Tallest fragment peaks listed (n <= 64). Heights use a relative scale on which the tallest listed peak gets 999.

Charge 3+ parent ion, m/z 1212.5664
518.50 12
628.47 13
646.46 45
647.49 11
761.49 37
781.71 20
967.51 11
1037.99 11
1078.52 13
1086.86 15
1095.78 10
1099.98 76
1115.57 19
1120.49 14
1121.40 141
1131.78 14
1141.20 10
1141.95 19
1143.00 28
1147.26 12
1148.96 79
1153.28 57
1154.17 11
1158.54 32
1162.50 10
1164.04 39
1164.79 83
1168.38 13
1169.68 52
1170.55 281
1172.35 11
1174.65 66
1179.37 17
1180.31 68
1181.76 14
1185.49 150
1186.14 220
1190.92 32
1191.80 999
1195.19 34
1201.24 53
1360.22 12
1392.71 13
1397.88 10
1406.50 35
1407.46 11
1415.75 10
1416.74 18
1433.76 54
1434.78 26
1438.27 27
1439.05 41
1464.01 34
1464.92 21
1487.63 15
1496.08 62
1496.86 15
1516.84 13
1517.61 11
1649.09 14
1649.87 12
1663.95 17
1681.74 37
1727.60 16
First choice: DVM(ox)QNHLLQMLC(cam)LVAM(diox)EKPASTNSDDVRDEK - unlikely
Matched peaks:
  646.46 y5
  647.49 y5 iso1
  761.49 y6
  1148.96 y20++
  1164.04 b30+++
  1174.65 y30+++
  1186.14 b20++
  1433.76 y13
  1434.78 y13 iso1
  1438.27 b25++
  1496.08 b26++

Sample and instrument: The sample was taken from Homo sapiens. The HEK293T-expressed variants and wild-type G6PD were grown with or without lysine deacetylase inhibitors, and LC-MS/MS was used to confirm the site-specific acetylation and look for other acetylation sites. Sample details: strain: HEK293T; material: Flag-immunopurified G6PD from cells; genotype: G6PD site-specific acetyl-lysine K432; extract: in-gel trypsin digest of G6PD band. Peptides were produced with trypsin as the protease. Acquired on LTQ Orbitrap with CID. MS2 resolution: low (0.5 m/z tolerance).